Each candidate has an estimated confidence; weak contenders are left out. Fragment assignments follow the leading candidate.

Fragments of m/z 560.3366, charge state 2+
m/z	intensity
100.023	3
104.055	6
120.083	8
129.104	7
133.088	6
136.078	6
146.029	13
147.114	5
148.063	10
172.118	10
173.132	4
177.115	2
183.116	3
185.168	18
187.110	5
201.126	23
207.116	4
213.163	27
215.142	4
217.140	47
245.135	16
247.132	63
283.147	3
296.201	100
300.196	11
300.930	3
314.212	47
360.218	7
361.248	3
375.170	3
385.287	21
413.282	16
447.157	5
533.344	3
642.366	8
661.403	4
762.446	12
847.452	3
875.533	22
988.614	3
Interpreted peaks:
  147.114 y1 +K
  361.248 y3 +LT
  661.403 y6 +QTA
  762.446 y7 +T
  875.533 y8 +L
  988.614 y9 +I
  245.135 b2 +MI
  129.104 y1-H2O
  217.140 a2
  104.055 M immonium
Candidate: MILTQTALTK
Match confidence: 0.99
Lower-ranked matches: none
PTMs: none; Precursor mass error: +19.4 ppm; Explained intensity: 22%; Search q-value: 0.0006; Precursor neutral mass: 1118.659 Da; Stretches of unproven order: Q5-A7, L8-T9

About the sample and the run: Digest: trypsin. Spectra were recorded on Q Exactive HF-X using HCD fragmentation.